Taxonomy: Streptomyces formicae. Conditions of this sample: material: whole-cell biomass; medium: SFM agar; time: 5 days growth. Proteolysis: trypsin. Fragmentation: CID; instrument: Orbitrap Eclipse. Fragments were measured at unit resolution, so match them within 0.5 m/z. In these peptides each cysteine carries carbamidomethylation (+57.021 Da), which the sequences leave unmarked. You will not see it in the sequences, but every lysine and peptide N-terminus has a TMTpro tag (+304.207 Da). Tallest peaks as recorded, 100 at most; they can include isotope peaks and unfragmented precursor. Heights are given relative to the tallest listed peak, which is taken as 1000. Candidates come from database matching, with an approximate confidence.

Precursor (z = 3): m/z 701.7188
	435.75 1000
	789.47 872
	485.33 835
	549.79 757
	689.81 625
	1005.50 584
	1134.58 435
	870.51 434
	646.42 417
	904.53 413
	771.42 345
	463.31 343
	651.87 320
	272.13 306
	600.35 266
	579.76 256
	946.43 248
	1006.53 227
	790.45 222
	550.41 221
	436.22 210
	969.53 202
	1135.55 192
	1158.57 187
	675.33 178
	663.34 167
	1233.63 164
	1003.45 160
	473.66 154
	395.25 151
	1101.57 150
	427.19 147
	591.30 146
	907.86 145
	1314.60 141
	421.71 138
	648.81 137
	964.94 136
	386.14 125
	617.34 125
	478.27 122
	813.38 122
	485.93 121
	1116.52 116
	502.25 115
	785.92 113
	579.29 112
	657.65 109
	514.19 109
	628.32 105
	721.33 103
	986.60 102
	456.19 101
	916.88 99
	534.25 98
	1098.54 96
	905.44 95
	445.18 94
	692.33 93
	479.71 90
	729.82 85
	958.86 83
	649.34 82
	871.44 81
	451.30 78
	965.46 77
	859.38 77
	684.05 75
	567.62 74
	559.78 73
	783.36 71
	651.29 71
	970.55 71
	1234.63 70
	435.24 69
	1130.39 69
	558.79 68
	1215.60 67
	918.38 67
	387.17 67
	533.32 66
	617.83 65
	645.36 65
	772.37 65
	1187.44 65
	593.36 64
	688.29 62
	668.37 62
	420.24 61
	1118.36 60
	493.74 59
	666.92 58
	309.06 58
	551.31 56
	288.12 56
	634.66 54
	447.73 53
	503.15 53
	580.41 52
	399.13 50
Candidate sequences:
* GTPPNVVETDPLTW(+3.99)IR - fairly confident
Modifications: oxidation to kynurenine on W14
Calculated mass: 2102.1333 Da
Mass error: +0.6 ppm
Backbone bonds with an ion: 12 of 15
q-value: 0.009
From protein: Mycothiol-dependent maleylpyruvate isomerase metal-binding domain-containing protein (KY5_3890c, A0A291QBG1)
Location: 217-232
Order taken from the database: G1-T2, P3-N5
Interpreted peaks:
* 288.12 = y(2)
* 395.25 = y(6)^2
* 435.24 = a(2)
* 435.75 = b(6)^2
* 463.31 = b(2)
* 478.27 = y(3)
* 485.33 = b(7)^2
* 549.79 = b(8)^2
* 558.79 = y(9)-H2O^2
* 579.29 = y(4)
* 591.30 = b(9)-H2O^2
* 600.35 = b(9)^2
* 617.34 = y(10)^2
* 648.81 = b(10)-H2O^2
* 666.92 = y(11)^2
* 692.33 = y(5)
* 771.42 = b(5)
* 789.47 = y(6)
* 790.45 = y(6)+i
* 813.38 = b(13)^2
* 870.51 = b(6)
* 904.53 = y(7)
* 905.44 = y(7)+i
* 964.94 = b(15)^2
* 969.53 = b(7)
* 970.55 = b(7)+i
* 1005.50 = y(8)
* 1006.53 = y(8)+i
* 1098.54 = b(8)
* 1134.58 = y(9)
* 1135.55 = y(9)+i
* 1215.60 = y(10)-H2O
* 1233.63 = y(10)
* 1234.63 = y(10)+i
* 1314.60 = b(10)